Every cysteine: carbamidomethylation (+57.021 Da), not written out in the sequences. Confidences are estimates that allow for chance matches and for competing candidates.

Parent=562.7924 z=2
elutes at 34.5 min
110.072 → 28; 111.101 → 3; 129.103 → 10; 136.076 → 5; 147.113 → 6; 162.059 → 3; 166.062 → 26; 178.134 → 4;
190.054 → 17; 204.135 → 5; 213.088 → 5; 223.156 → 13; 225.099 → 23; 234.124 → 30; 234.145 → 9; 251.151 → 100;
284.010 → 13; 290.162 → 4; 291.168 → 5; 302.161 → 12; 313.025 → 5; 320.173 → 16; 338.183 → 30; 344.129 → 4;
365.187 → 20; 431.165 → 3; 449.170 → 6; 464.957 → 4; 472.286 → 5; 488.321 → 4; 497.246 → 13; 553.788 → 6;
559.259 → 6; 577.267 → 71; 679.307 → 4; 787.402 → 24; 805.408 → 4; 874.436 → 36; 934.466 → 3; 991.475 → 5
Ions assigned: 110.072 = imm(H); 129.103 = y1-H2O; 147.113 = y1; 213.088 = PD internal; 223.156 = a2; 225.099 = HS internal; 234.145 = y2; 251.151 = b2; 320.173 = b3-H2O; 338.183 = b3; 344.129 = PDM internal; 365.187 = y3; 497.246 = y9-H2O^2+; 553.788 = p-H2O^2+; 559.259 = y5-H2O; 577.267 = y5; 787.402 = y7; 874.436 = y8
Putative peptide: IHSPIPDMSK
Estimated confidence: confident
Other contenders: none found
Mods: none
Theoretical neutral mass: 1123.5696 Da
Mass error: +0.6 ppm
Intensity explained: 71%
Bond coverage: 6 of 9
Protein's organism: Homo sapiens
Precursor neutral mass: 1123.570 Da

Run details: Sample organism: Homo sapiens. Protease: trypsin. MS2 fragmentation method: HCD.